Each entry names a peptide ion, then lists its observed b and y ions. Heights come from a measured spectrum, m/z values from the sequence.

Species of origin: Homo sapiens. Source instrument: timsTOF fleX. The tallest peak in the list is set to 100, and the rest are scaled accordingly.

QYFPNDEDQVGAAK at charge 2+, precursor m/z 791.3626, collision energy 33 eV
BEGIN PEAKS
MZ=292.129|INT=54 "b2+"
MZ=346.208|INT=75 "y4+"
MZ=439.198|INT=48 "b3+"
MZ=445.277|INT=66 "y5+"
MZ=688.362|INT=100 "y7+"
MZ=817.405|INT=39 "y8+"
MZ=932.432|INT=15 "y9+"
MZ=1046.475|INT=11 "y10+"
MZ=1137.448|INT=35 "b9+"
MZ=1143.528|INT=88 "y11+"
MZ=1290.596|INT=72 "y12+"
MZ=1435.612|INT=13 "b13+"
END PEAKS

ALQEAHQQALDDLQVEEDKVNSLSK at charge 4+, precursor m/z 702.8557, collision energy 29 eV
BEGIN PEAKS
MZ=489.244|INT=61 "b9++"
MZ=650.326|INT=11 "b6+"
MZ=688.357|INT=26 "y12++"
MZ=744.899|INT=76 "y13++"
MZ=802.412|INT=100 "y14++"
MZ=859.926|INT=75 "y15++"
MZ=906.443|INT=47 "b8+"
MZ=916.468|INT=71 "y16++"
MZ=951.986|INT=97 "y17++"
MZ=1080.045|INT=65 "y19++"
MZ=1247.648|INT=9 "y11+"
END PEAKS

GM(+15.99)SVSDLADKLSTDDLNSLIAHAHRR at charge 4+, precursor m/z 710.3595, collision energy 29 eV
BEGIN PEAKS
MZ=391.165|INT=63 "b4+"
MZ=539.316|INT=94 "y4+"
MZ=593.224|INT=12 "b6+"
MZ=610.795|INT=64 "b12++"
MZ=701.887|INT=71 "y12++"
MZ=853.440|INT=76 "y15++"
MZ=892.372|INT=26 "b9+"
MZ=1067.062|INT=100 "y19++"
MZ=1224.633|INT=83 "y22++"
END PEAKS

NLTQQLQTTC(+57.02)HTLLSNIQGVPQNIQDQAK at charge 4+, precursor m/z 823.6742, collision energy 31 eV
BEGIN PEAKS
MZ=346.208|INT=6 "y3+"
MZ=461.235|INT=13 "y4+"
MZ=521.270|INT=58 "y9++"
MZ=570.804|INT=32 "y10++"
MZ=585.299|INT=7 "b5+"
MZ=589.294|INT=14 "y5+"
MZ=599.315|INT=25 "y11++"
MZ=663.317|INT=24 "b11++"
MZ=663.344|INT=17 "y12++"
MZ=698.383|INT=18 "b6+"
MZ=702.378|INT=13 "y6+"
MZ=713.841|INT=18 "b12++"
MZ=719.886|INT=19 "y13++"
MZ=770.383|INT=17 "b13++"
MZ=816.421|INT=19 "y7+"
MZ=820.424|INT=20 "y15++"
MZ=826.442|INT=6 "b7+"
MZ=826.925|INT=19 "b14++"
MZ=870.441|INT=18 "b15++"
MZ=927.462|INT=11 "b16++"
MZ=927.489|INT=5 "b8+"
MZ=933.508|INT=5 "y17++"
MZ=944.480|INT=4 "y8+"
MZ=984.004|INT=20 "b17++"
MZ=984.031|INT=15 "y18++"
MZ=1041.532|INT=100 "y9+"
MZ=1048.034|INT=15 "b18++"
MZ=1076.544|INT=11 "b19++"
MZ=1126.079|INT=19 "b20++"
MZ=1140.601|INT=12 "y10+"
MZ=1197.622|INT=10 "y11+"
MZ=1325.681|INT=4 "y12+"
MZ=1352.198|INT=10 "b24++"
MZ=1652.843|INT=7 "b14+"
END PEAKS

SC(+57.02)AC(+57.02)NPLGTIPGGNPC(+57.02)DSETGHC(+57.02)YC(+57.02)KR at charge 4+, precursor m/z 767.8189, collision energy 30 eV
BEGIN PEAKS
MZ=479.138|INT=9 "b4+"
MZ=593.181|INT=44 "b5+"
MZ=649.274|INT=45 "y10++"
MZ=690.233|INT=44 "b6+"
MZ=786.803|INT=47 "y12++"
MZ=803.317|INT=32 "b7+"
MZ=835.329|INT=29 "y13++"
MZ=860.339|INT=40 "b8+"
MZ=920.862|INT=44 "y15++"
MZ=949.372|INT=65 "y16++"
MZ=961.387|INT=8 "b9+"
MZ=980.419|INT=41 "y7+"
MZ=997.899|INT=100 "y17++"
MZ=1074.471|INT=35 "b10+"
MZ=1104.965|INT=48 "y19++"
MZ=1303.512|INT=33 "b24++"
END PEAKS

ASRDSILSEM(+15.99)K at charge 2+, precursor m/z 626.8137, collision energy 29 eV
BEGIN PEAKS
MZ=315.178|INT=73 "b3+"
MZ=510.223|INT=49 "y4+"
MZ=623.307|INT=9 "y5+"
MZ=630.321|INT=48 "b6+"
MZ=823.423|INT=100 "y7+"
MZ=830.437|INT=89 "b8+"
MZ=959.479|INT=50 "b9+"
END PEAKS

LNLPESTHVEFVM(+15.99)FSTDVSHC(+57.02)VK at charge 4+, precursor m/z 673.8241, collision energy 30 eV
BEGIN PEAKS
MZ=473.227|INT=85 "y8++"
MZ=516.743|INT=26 "y9++"
MZ=630.303|INT=57 "y5+"
MZ=634.320|INT=100 "b11++"
MZ=757.371|INT=97 "b13++"
MZ=844.398|INT=42 "y7+"
MZ=945.446|INT=43 "y8+"
MZ=982.459|INT=41 "b17++"
MZ=1176.535|INT=52 "y20++"
MZ=1326.582|INT=52 "y11+"
END PEAKS

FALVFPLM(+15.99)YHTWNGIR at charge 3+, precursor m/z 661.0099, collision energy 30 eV
BEGIN PEAKS
MZ=332.197|INT=58 "b3+"
MZ=653.822|INT=98 "y10++"
MZ=702.348|INT=100 "y11++"
MZ=746.394|INT=80 "y6+"
MZ=775.882|INT=59 "y12++"
MZ=825.417|INT=54 "y13++"
MZ=881.958|INT=95 "y14++"
MZ=917.477|INT=47 "y15++"
MZ=1046.517|INT=25 "y8+"
MZ=1193.552|INT=26 "y9+"
END PEAKS